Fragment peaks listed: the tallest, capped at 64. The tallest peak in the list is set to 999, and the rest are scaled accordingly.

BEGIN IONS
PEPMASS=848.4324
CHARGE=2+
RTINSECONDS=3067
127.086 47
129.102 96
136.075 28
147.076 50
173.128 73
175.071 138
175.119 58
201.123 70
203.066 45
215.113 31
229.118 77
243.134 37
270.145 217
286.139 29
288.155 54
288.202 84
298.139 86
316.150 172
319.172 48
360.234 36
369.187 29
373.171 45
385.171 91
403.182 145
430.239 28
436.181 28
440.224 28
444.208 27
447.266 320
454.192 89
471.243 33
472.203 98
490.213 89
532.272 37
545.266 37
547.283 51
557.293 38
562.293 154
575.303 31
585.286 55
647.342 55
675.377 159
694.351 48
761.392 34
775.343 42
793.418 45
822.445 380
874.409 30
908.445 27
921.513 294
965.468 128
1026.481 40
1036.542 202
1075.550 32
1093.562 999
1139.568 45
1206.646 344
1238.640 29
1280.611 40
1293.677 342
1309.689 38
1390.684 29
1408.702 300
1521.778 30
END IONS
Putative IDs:
1. SSLDSLGDVFLDSGRK [0.99]
Mods: none
Monoisotopic mass: 1694.8475 Da
Error: +1.6 ppm
Intensity explained: 83%
Taxon: Homo sapiens
Stretches of unproven order: G14-K16
Marked peaks: y1-H2O (129.102); a2 (147.076); int SL-CO (173.128); b2 (175.071); int SL (201.123); int DS (203.066); int LD (229.118); b3-H2O (270.145); int LGD (286.139); b3 (288.155); int SLD-H2O (298.139); int SLD (316.150); y3 (360.234); int DSLG (373.171); b4-H2O (385.171); b4 (403.182); y4-NH3 (430.239); y4 (447.266); b5-H2O (472.203); b5 (490.213); y5-NH3 (545.266); y10 2+ (547.283); y5 (562.293); b6-H2O (585.286); y12 2+ (647.342); y6 (675.377); y14 2+ (761.392); b8 (775.343); y7 (822.445); b9 (874.409); y8 (921.513); y9 (1036.542); y10-H2O (1075.550); y10 (1093.562); y11 (1206.646); y12 (1293.677); y13-H2O (1390.684); y13 (1408.702); y14 (1521.778)

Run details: The sample material stems from Homo sapiens. The sample: clinical group: histologically normal; time: fetal; material: testis; extract: basic reversed-phase peptide fractionation; method: basic reversed-phase fractionation, LTQ Orbitrap Elite; fraction: 11. Fragment ions were generated by HCD.